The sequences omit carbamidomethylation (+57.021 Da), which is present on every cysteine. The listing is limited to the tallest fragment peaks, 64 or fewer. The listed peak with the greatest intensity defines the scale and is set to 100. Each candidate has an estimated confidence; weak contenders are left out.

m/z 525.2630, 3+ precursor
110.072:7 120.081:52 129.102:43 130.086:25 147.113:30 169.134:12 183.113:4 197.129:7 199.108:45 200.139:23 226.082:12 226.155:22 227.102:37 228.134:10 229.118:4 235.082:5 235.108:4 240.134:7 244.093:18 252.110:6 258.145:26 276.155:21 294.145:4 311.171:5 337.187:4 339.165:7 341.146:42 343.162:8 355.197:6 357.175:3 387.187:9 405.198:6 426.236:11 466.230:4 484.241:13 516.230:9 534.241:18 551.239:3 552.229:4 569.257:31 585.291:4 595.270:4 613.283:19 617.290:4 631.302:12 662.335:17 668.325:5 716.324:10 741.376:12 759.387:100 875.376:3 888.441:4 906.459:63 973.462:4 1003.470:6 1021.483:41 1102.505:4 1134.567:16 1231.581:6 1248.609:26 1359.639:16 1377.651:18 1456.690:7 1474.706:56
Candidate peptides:
1. VPENIDFPKEEEK (99%)
Elemental formula: C70H108N16O25
Theoretical neutral mass: 1572.7672 Da
Precursor error: +0.0 ppm
Intensity explained: 91%
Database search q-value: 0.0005
Organism: Spodoptera frugiperda
Neutral mass: 1572.767 Da
Residues the ladder does not order: none
Fragment ions:
mz,ion
120.081,imm(F)
129.102,y1-H2O
130.086,y1-NH3
147.113,y1
169.134,a2
197.129,b2
199.108,int PE-CO
200.139,int NI-CO
226.082,int EN-H2O
226.155,int PK
227.102,int PE
228.134,int NI
229.118,int ID
244.093,int EN
258.145,y2-H2O
276.155,y2
337.187,int PKE-H2O
339.165,int ENI-H2O
341.146,int PEN
343.162,int NID
355.197,int PKE
357.175,int ENI
387.187,y3-H2O
405.198,y3
484.241,int PKEE
516.230,y4-H2O
534.241,y4
569.257,int PENID
585.291,b10(2+)
613.283,int PKEEE
662.335,y5
668.325,b6
716.324,int PENIDF
741.376,y6-H2O
759.387,y6
888.441,y7-H2O
906.459,y7
1003.470,y8-H2O
1021.483,y8
1134.567,y9
1231.581,y10-NH3
1248.609,y10
1359.639,y11-H2O
1377.651,y11
1456.690,y12-H2O
1474.706,y12

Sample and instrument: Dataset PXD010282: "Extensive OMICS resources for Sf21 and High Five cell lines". The study's record names Spodoptera frugiperda and Trichoplusia ni. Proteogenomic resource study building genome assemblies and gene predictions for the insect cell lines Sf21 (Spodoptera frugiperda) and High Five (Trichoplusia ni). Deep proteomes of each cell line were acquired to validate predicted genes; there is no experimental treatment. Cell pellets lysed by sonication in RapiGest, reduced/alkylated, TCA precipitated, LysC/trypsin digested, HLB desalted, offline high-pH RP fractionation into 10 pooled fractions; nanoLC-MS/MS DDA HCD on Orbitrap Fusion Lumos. Sample conditions: strain: Sf21; material: cells; extract: tryptic peptides, high pH reversed-phase prefractionated; method: MaxQuant Andromeda peak list, HCD FTMS. Digestion of the proteins employed trypsin. Fragment m/z values are singly charged equivalents where a charge could be assigned, and as recorded otherwise.